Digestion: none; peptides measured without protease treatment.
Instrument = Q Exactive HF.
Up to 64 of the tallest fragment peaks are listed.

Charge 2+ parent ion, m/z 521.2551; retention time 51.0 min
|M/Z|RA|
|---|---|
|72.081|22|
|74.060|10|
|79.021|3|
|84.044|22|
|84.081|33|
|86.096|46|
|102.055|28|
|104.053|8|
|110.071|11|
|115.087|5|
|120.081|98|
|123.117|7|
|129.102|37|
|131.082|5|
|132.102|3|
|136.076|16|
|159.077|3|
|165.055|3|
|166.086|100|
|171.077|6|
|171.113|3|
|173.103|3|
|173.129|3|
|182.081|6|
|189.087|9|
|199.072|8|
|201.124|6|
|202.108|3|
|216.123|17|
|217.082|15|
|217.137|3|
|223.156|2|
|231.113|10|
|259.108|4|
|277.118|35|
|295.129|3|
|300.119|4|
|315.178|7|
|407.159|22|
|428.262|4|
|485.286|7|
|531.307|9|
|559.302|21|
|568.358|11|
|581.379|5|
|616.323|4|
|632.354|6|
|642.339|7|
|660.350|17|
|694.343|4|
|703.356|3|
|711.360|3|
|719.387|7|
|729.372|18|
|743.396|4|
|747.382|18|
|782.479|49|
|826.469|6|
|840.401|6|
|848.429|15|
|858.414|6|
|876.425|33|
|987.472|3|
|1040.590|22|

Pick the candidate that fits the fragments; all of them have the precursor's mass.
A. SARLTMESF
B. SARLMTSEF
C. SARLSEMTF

(B)

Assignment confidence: very high
Assignments: 74.060 immonium T, 84.044 immonium E-H2O, 86.096 immonium L/I, 102.055 immonium E, 104.053 immonium M, 120.081 immonium F, 131.082 a2, 159.077 b2, 166.086 y1, 171.077 TS-H2O internal, 189.087 TS internal, 199.072 SE-H2O internal, 217.082 SE internal, 277.118 y2-H2O, 295.129 y2, 315.178 b3, 428.262 b4, 531.307 a5, 559.302 b5, 632.354 a6, 642.339 b6-H2O, 660.350 b6, 719.387 a7, 729.372 b7-H2O, 747.382 b7, 848.429 a8, 858.414 b8-H2O, 876.425 b8